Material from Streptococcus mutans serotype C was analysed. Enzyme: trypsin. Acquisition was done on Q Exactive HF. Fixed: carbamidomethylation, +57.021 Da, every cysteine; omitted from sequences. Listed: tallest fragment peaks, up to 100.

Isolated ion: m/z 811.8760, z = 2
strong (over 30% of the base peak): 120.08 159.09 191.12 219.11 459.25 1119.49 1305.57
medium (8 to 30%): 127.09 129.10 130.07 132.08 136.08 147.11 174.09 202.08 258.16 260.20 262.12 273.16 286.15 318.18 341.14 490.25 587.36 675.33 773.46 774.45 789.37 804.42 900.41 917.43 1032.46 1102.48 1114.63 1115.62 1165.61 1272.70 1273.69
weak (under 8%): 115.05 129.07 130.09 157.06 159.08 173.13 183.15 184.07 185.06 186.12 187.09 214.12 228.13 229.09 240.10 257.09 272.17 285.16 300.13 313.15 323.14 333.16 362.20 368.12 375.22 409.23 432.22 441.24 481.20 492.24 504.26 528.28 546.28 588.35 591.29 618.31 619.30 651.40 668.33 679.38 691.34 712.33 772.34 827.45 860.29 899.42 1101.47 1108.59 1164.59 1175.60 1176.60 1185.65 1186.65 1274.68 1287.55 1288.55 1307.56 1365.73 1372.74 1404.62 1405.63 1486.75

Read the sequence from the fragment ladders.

Charge 2+ and m/z 811.8760 put the neutral mass of the precursor at 1621.737 Da.

y series, C-terminal residue first, counted from water plus a proton (19.018):
y1 147.11: +128.09 = K
y2 260.20: +113.09 = L/I
y3 375.22: +115.02 = D
y4 490.25: +115.03 = D
y5 618.31: +128.06 = Q
y6 675.33: +57.02 = G
y7 789.37: +114.04 = N
y8 917.43: +128.06 = Q
y9 1032.46: +115.03 = D
y10 1119.49: +87.03 = S
y11 1305.57: +186.08 = W
y12 1404.62: +99.05 = V
Final y -> MH+: 218.12 = tentatively A + F, order unknown

b series read N-terminus first; origin at a proton (1.007):
b2 219.11: +218.10 = tentatively A + F, order unknown
b3 318.18: +99.07 = V
b4 504.26: +186.08 = W
b5 591.29: +87.03 = S

From these steps alone: (218.10 Da)VWSDQNGQDDLK. Each L may be isoleucine.

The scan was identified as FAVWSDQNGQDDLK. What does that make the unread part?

FA accounts for the 218.10 gap (calc. 218.106).
Total: 1621.737 Da calculated, 1621.737 Da from the precursor.

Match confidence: 0.99
Assigned peaks: 120.08 immonium F; 129.10 y1-H2O; 130.09 y1-NH3; 147.11 y1; 159.09 immonium W; 191.12 a2; 219.11 b2; 258.16 VW-CO internal; 260.20 y2; 286.15 VW internal; 300.13 QNG internal; 318.18 b3; 375.22 y3; 490.25 y4; 504.26 b4; 591.29 b5; 618.31 y5; 675.33 y6; 772.34 y7-NH3; 789.37 y7; 899.42 y8-H2O; 900.41 y8-NH3; 917.43 y8; 1032.46 y9; 1101.47 y10-H2O; 1119.49 y10; 1287.55 y11-H2O; 1288.55 y11-NH3; 1305.57 y11; 1404.62 y12